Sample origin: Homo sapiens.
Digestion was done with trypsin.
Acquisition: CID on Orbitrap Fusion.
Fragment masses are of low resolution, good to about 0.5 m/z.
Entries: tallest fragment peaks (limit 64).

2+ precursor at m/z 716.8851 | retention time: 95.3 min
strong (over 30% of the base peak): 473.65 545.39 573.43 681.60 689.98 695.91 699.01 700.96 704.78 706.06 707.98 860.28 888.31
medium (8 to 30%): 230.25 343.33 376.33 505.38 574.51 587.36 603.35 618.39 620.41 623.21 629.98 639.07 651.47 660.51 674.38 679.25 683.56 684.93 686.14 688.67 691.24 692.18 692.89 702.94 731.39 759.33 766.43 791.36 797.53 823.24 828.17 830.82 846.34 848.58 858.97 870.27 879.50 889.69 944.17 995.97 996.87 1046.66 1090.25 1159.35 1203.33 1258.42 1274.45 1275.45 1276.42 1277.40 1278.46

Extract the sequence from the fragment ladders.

Precursor: m/z 716.8851; charge: 2+; neutral mass: 1431.756 Da.

In the y series, reading runs from the C-terminus and begins at water plus a proton (19.018):
y? 573.43: +554.41 = an unresolved gap
y? 759.33: +185.90 = a mass that would fit W, or A + D, or E + G, or S + V
y? 888.31: +128.98 = E
y? 1090.25: +201.94 = a mass that would fit A + M, or D + S, or T + T
How far from the last y ion to MH+? 342.51 = L/I with the terminal +229.16

b series, read from the N-terminus, starting from a proton (1.007):
b1 343.33: +342.32 = L/I with the terminal +229.16
b3 545.39: +202.06 = a mass that would fit A + M, or D + S, or T + T
b4 674.38: +128.99 = E
b5 731.39: +57.01 = G
b6 860.28: +128.89 = E
b8 1159.35: +299.07 = a mass that would fit L/I + W
b9 1258.42: +99.07 = V
MH+ - H2O - last b ion: 156.33 = R

Sequence with mass gaps: [TMT6plex]-L(202.06 Da)EGE(299.07 Da)VR. Any L could be I.

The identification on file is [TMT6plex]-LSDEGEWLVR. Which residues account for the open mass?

SD weighs 202.059, for the gap of 202.06.
WL weighs 299.163, for the gap of 299.07.
The peptide's calculated mass is 1431.756 Da.

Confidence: 0.99
What each peak is:
  888.31 y7
  707.98 precursor-H2O++
  545.39 b3
  860.28 b6
  573.43 y4
  759.33 y6
  1090.25 y9
  674.38 b4
  1258.42 b9
  1159.35 b8
  343.33 b1
  731.39 b5
  574.51 y4 M+1